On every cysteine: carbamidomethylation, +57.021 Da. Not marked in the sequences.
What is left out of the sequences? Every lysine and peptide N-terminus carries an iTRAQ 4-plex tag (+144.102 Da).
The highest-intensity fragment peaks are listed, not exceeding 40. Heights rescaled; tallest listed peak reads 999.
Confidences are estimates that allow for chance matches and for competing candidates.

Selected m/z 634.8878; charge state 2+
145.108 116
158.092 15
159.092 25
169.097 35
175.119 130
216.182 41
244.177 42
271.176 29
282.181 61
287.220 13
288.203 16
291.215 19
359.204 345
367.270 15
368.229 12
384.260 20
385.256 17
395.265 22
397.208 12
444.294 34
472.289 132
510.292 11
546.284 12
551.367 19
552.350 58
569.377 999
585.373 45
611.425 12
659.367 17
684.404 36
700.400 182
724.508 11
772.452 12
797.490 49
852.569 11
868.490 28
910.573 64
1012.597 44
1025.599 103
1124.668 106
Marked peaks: 569.38 [y5] | 359.20 [b2] | 700.40 [b5] | 472.29 [b3] | 175.12 [y1] | 145.11 [whole tag] | 1025.60 [y9] | 910.57 [y8] | 282.18 [int. PAL] | 552.35 [y5-NH3] | 797.49 [y7] | 585.37 [b4] | 244.18 [b1] | 216.18 [a1] | 684.40 [y6] | 169.10 [int. PA] | 444.29 [a3] | 271.18 [y2-NH3] | 868.49 [b7] | 395.27 [int. PALL] | 384.26 [y3-NH3] | 288.20 [y2] | 158.09 [y1-NH3] | 397.21 [int. LDPA]
Top candidate: VDILDPALLR
Est. probability: 0.99
Alternative assignments: -
Mods: only the fixed ones | Molecular formula: C55[13C]3H101N14[15N]O16 | Share of listed intensity explained: 88% | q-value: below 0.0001 | Protein match: 26S proteasome regulatory subunit 6A (Psmc3, O88685) | Location: 338-347 | Residues whose order the peaks leave open: P6-A7

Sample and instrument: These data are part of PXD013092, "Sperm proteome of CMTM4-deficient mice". Taxonomy: Mus musculus. Sample details: material: sperm; itraq mix: Cmtm4 knockout and wild type. For digestion, trypsin was used. Data acquired on Q Exactive.